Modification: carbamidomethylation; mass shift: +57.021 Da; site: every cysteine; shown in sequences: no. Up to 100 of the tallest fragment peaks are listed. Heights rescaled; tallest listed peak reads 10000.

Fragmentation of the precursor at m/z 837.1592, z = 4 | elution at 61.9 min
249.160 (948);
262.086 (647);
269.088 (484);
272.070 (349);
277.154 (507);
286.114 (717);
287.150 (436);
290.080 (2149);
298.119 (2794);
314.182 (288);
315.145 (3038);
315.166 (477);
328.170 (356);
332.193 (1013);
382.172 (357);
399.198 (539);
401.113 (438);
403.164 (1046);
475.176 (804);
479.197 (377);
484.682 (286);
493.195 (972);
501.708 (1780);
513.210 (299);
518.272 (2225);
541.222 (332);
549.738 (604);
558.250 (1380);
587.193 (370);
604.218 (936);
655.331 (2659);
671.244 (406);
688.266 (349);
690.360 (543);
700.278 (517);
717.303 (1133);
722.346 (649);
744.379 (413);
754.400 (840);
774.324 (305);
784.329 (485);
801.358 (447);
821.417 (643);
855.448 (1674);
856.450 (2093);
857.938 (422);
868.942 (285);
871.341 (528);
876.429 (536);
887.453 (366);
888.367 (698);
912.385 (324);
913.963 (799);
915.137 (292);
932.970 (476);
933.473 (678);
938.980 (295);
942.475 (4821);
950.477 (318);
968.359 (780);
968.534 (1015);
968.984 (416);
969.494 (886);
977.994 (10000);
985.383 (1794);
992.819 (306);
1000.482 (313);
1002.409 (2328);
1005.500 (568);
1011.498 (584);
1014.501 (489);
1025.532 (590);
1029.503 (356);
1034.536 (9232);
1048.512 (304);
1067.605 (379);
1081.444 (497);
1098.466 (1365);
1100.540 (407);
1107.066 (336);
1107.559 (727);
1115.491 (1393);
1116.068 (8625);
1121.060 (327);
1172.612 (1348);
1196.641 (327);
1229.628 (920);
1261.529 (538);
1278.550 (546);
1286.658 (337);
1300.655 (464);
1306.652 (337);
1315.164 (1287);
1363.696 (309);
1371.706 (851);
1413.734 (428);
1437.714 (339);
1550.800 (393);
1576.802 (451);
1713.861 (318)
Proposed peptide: WQCELGNNLYIAGDMLRDEVLTVHWQGK - high, 99%
Calculated monoisotopic mass: 3344.6071 Da; Matched intensity: 79%; Cleavages seen: 21 of 27; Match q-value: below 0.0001; From protein: Hypothetical membrane associated protein (H16_A2637, Q0K8F2); Protein positions: 62-89; Measured neutral mass: 3344.608 Da
Fragment annotation:
332.19 y3
518.27 y4
655.33 y5
328.17 y5++
754.40 y6
855.45 y7
968.53 y8
1067.61 y9
1196.64 y10
856.45 y14++
913.96 y15++
942.48 y16++
977.99 y17++
1034.54 y18++
1116.07 y19++
744.38 y19+++
1172.61 y20++
1229.63 y21++
1286.66 y22++
1315.16 y23++
1371.71 y24++
315.15 b2
475.18 b3
604.22 b4
717.30 b5
774.32 b6
888.37 b7
1002.41 b8
1115.49 b9
1278.55 b10
314.18 y3-H2O
315.17 y3-NH3
933.47 y16-H2O++
968.98 y17-H2O++
1025.53 y18-H2O++
1107.07 y19-H2O++
1107.56 y19-NH3++
1306.65 y23-NH3++
298.12 b2-NH3
587.19 b4-NH3
700.28 b5-NH3
871.34 b7-NH3
985.38 b8-NH3
1098.47 b9-NH3
1261.53 b10-NH3
287.15 a2
249.16 internal LY-CO
262.09 internal CE-CO
272.07 internal CE-H2O
277.15 internal LY
286.11 internal GNN
290.08 internal CE
399.20 internal LGNN
403.16 internal CEL
969.49 y17-H2O++ 13C

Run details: Source organism: Cupriavidus necator H16. Sample conditions: strain: H16 (DSM 428); genome: GCA_000009285.2; material: whole cells; setting: chemostat steady state; medium: minimal medium, ammonium limitation (fructose carbon source); dilution rate: 0.25 per hour. Proteins were cut into peptides with trypsin. Setup: Q Exactive HF, HCD.